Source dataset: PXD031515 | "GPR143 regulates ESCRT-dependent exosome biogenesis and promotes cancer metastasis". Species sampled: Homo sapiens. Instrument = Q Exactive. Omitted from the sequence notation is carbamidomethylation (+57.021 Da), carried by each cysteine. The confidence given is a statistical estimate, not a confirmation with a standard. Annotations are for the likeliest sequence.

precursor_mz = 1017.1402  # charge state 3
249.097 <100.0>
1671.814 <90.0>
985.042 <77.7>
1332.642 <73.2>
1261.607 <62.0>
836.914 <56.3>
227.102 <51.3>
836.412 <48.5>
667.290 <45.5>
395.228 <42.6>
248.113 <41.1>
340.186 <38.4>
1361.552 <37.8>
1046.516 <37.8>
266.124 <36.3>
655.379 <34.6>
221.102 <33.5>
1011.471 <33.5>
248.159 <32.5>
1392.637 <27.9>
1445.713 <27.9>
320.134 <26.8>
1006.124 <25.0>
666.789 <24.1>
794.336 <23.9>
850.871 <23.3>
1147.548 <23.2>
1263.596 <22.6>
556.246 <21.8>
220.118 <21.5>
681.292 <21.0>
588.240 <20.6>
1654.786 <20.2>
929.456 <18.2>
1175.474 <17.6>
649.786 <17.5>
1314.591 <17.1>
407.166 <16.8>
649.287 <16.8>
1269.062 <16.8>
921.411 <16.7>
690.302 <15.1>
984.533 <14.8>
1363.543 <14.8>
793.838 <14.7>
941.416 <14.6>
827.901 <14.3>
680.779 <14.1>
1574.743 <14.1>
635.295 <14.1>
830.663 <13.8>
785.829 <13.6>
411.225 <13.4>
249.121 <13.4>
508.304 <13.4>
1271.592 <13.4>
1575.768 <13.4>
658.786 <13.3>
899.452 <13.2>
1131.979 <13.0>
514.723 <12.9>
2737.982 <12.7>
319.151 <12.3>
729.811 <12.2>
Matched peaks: 248.159 -> y2 +TK, 395.228 -> y3 +F, 508.304 -> y4 +L, 655.379 -> y5 +F, 899.452 -> y7 +ED, 1046.516 -> y8 +F, 1147.548 -> y9 +T, 1261.607 -> y10 +N, 1332.642 -> y11 +A, 1445.713 -> y12 +L, 1574.743 -> y13 +E, 1671.814 -> y14 +P, 836.412 -> y14(2+), 929.456 -> y15(2+) +W, 1392.637 -> y24(2+), 266.124 -> b2 +QH, 1654.786 -> y14-NH3, 827.901 -> y14-NH3(2+), 248.113 -> b2-H2O, 249.097 -> b2-NH3, 319.151 -> b3-H2O, 320.134 -> b3-NH3, 407.166 -> b4-NH3, 941.416 -> b9-NH3, 514.723 -> b10-NH3(2+), 1175.474 -> b11-NH3, 588.240 -> b11-NH3(2+), 1314.591 -> b12-CH4SO, 1361.552 -> b12-NH3, 680.779 -> b12-H2O(2+), 681.292 -> b12-NH3(2+), 729.811 -> b13-NH3(2+), 793.838 -> b14-H2O(2+), 794.336 -> b14-NH3(2+), 850.871 -> b15-NH3(2+), 1131.979 -> b20-NH3(2+), 1011.471 -> p-NH3(3+), 227.102 -> internal PE, 249.121 -> internal TF, 340.186 -> internal PEL, 411.225 -> internal PELA, 836.914 -> y14(2+) iso1, 1575.768 -> y13 iso1
Suggested sequence: QHASSGKFDSM(+15.99)WPELANTFEDFLFTK (confident)
Modifications: oxidation on M11
Formula: C139H197N33O43S
Error: +0.8 ppm
Bond coverage: 14 of 25
Protein match: Protein MON2 homolog (MON2, Q7Z3U7)
Location: 1479-1504
Protein's organism: Homo sapiens